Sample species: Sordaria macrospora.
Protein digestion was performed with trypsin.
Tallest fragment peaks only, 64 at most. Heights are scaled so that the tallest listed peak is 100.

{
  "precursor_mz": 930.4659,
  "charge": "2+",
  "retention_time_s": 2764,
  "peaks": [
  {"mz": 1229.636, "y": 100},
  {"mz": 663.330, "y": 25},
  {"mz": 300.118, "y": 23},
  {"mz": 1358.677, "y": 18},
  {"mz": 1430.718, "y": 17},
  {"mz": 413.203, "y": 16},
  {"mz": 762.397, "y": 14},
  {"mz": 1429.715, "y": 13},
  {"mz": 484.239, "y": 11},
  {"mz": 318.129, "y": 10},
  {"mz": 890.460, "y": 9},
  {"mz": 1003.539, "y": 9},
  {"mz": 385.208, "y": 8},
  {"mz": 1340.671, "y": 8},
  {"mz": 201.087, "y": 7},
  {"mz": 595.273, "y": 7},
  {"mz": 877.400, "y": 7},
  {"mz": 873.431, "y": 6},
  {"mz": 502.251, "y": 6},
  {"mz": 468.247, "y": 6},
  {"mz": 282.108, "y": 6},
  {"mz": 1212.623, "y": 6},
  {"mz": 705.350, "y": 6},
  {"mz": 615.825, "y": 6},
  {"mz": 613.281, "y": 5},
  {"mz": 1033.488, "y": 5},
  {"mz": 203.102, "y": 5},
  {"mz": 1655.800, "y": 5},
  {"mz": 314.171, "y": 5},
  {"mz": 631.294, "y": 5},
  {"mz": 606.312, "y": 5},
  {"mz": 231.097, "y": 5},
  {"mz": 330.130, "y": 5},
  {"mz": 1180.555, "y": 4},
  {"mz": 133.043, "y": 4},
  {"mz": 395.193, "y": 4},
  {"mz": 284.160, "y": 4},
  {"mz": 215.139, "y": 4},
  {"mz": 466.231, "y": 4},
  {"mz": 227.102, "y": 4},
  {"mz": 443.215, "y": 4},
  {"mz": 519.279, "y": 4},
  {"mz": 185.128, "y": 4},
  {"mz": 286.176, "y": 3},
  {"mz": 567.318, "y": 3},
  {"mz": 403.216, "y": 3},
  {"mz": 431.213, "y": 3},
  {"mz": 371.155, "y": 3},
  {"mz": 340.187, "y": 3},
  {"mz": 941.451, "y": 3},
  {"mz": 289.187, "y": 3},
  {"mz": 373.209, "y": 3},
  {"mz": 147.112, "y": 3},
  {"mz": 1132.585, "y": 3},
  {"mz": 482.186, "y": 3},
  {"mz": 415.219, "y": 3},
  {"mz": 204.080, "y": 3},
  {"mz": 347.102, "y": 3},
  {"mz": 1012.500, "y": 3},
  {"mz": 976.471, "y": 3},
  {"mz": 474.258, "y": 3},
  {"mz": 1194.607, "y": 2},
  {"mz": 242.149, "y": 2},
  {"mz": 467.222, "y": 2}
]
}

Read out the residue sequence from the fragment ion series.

Precursor: m/z 930.4659; charge: 2+; neutral mass: 1858.917 Da.

Reading from the C-terminal end, the y series starts at water plus a proton (19.018):
y1 147.112: +128.094 = K
y3 289.187: +142.075 = perhaps A + A
y5 519.279: +230.092 = a gap that fits E + T, or M + V (order open)
y6 606.312: +87.033 = S
y7 663.330: +57.018 = G
y8 762.397: +99.067 = V
y9 890.460: +128.063 = Q
y10 1003.539: +113.079 = L/I
y11 1132.585: +129.046 = E
y12 1229.636: +97.051 = P
y13 1358.677: +129.041 = E
y14 1429.715: +71.038 = A
End of the y ladder to MH+: 430.21 = a gap, not read here

For the b series, read from the N-terminus and start from a proton (1.007):
b ion 318.129: +317.122 = a gap that fits M + W (order open)
b ion 431.213: +113.084 = L/I
b ion 502.251: +71.038 = A
b ion 631.294: +129.043 = E

These singly charged ions give only part of the sequence: [gap 317.122]LAEPELQVGS[gap 230.092][gap 142.075]K. Leu and Ile weigh the same, so both are written L.

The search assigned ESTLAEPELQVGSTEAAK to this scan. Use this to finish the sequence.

317.122 = EST (calculated 317.122)
230.092 = TE (calculated 230.090)
142.075 = AA (calculated 142.074)
Its calculated mass is 1858.916 Da, and the precursor gives 1858.917.

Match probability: 0.99
Marked peaks: 147.112: y1, 185.128: internal LA, 201.087: internal AE, 203.102: internal TE-CO, 215.139: internal TL, 227.102: internal EP, 231.097: internal TE, 242.149: internal LQ, 286.176: internal TLA, 289.187: y3, 300.118: b3-H2O, 314.171: internal LAE, 318.129: b3, 340.187: internal PEL, 373.209: internal STLA, 403.216: a4, 413.203: b4-H2O, 415.219: internal TLAE, 431.213: b4, 468.247: internal PELQ, 474.258: a5, 484.239: b5-H2O, 502.251: b5, 519.279: y5, 606.312: y6, 613.281: b6-H2O, 631.294: b6, 663.330: y7, 762.397: y8, 873.431: y9-NH3, 890.460: y9, 1003.539: y10, 1132.585: y11, 1229.636: y12, 1340.671: y13-H2O, 1358.677: y13, 1429.715: y14, 1430.718: y14 isotope